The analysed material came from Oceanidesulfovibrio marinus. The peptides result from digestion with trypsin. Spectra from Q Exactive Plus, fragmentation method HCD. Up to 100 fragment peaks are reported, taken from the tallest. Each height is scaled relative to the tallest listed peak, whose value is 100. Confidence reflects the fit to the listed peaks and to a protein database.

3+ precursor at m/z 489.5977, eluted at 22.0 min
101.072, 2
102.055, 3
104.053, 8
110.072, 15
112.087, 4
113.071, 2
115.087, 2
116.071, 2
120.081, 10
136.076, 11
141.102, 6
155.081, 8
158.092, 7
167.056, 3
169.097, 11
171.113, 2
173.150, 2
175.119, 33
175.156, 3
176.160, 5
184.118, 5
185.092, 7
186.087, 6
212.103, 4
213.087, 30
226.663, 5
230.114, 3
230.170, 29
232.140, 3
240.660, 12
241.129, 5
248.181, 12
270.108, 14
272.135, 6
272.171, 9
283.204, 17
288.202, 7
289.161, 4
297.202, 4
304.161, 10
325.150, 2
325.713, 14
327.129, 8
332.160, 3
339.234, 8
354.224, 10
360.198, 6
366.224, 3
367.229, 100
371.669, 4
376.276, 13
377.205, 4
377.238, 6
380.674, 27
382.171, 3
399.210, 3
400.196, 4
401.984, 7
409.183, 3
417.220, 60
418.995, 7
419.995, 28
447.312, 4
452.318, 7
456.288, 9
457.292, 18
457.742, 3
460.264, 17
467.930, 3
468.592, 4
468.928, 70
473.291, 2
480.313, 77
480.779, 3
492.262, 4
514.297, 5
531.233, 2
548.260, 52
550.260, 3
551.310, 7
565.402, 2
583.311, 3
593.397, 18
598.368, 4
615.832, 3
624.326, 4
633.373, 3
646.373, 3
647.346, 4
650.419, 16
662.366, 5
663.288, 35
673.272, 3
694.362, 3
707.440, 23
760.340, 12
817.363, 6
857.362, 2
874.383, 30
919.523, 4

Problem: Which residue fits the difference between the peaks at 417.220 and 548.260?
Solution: Spacing 131.040 -> methionine (M), residue mass 131.040.

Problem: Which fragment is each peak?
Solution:
104.05 M immonium
110.07 H immonium
112.09 R-NH3 immonium
155.08 int(GP)
158.09 y1-NH3+
171.11 int(LG)
175.12 y1+
184.12 b1++
185.09 int(PD-CO)
186.09 int(AN)
212.10 int(GGP)
213.09 int(PD)
230.17 cleaved tag
240.66 b2++
270.11 int(GPD)
272.14 y2-NH3+
289.16 y2+
297.20 b3++
325.71 b4++
327.13 int(GGPD)
339.23 a1+
354.22 b5++
360.20 y3+
367.23 b1+
371.67 y7-H2O++
380.67 y7++
399.21 y4-H2O+
400.20 y4-NH3+
409.18 y8++
417.22 y4+
452.32 a2+
460.26 b7++
480.31 b2+
531.23 y5-NH3+
548.26 y5+
565.40 a3+
593.40 b3+
650.42 b4+
663.29 y6+
707.44 b5+
760.34 y7+
817.36 y8+
857.36 y9-NH3+
874.38 y9+
919.52 b7+

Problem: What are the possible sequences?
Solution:
1) [TMT6plex]-HLLGGPDMGANR (0.99)

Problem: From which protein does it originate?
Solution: OmpA family protein (E8L03_02165, A0ABX6NB38), residues 68 to 79 (not unique: other genes encoding it, 1).